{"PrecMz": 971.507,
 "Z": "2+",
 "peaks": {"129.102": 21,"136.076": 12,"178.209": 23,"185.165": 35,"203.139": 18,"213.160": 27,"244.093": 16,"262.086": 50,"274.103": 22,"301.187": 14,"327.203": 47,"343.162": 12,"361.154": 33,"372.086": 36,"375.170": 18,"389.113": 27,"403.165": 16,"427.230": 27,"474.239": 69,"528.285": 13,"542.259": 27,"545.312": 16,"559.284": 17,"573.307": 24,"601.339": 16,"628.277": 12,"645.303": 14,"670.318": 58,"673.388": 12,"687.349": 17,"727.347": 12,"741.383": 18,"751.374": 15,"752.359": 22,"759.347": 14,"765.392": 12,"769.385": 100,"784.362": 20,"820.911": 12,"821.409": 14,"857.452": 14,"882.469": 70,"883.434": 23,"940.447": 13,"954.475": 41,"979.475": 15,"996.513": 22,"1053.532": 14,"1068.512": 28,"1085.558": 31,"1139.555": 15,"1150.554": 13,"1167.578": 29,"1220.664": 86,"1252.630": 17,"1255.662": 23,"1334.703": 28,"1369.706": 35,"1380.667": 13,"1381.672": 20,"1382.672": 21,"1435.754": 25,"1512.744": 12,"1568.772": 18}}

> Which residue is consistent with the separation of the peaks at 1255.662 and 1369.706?
The residue matching the gap of 114.044 is asparagine (N), residue mass 114.043.

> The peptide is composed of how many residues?
It contains 18 residues.

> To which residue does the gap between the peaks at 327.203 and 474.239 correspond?
Gap: 147.036 | Match: methionine (M) with oxidation | Residue mass: 147.035

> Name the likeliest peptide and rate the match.
VLNM[Oxidation]VNGLNPSNKDQVLA, probability 0.99

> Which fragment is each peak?
b4 = 474.239, b6-NH3 = 670.318, b3 = 327.203, b9-NH3 = 954.475, y13 = 1369.706, a2 = 185.165, int NM[Oxidation]V = 361.154, y10 = 1085.558, int PSNKD = 542.259, b2 = 213.160, int PSNK = 427.230, b5 = 573.307, y12 = 1255.662, int LNM[Oxidation] = 375.170, y2 = 203.139, b6 = 687.349, a5 = 545.312, b15++ isotope = 821.409, b8 = 857.452, b7-NH3 = 727.347, b15++ = 820.911, y6 = 673.388, b14 = 1512.744, int DQV = 343.162

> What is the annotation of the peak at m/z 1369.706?
At m/z 1369.706 the ion is y13, which denotes the last 13 residues (NGLNPSNKDQVLA), charge 1+.

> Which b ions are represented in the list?
b2, b3, b4, b5, b6, b8, b14 and b15.

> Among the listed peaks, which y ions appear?
y2, y6, y10, y12 and y13.